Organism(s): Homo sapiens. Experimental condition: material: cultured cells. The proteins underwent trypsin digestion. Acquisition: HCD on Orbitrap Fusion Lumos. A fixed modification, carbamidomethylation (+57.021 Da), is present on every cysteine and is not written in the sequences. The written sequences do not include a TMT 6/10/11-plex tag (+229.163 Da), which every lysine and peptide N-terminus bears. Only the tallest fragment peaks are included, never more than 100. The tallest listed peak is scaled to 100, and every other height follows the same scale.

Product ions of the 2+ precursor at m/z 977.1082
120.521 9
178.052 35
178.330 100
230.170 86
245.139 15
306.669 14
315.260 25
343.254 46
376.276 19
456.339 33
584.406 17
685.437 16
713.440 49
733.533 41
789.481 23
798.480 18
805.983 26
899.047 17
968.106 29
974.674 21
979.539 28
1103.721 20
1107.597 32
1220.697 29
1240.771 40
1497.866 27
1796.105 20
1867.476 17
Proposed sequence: ILQEHEQIKK
Confidence: 99%
Not ruled out: none
Modifications: only the fixed ones | Molecular formula: C80[13C]12H156N19[15N]3O23 | Theoretical neutral mass: 1952.2027 Da | Error: -0.5 ppm | Matched intensity: 68% | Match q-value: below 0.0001 | Protein: Eukaryotic translation initiation factor 3 subunit A (EIF3A, Q14152) | Protein positions: 624-633
Explained peaks: y1 = 376.276; y2 = 733.533; y4 = 974.674; y5 = 1103.721; y6 = 1240.771; y8 = 1497.866; y9^2 = 805.983; b1 = 343.254; b2 = 456.339; b4 = 713.440; b6 = 979.539; b7 = 1107.597; b8 = 1220.697; b9^2 = 789.481; a1 = 315.260; p-H2O^2 = 968.106; cleaved tag = 230.170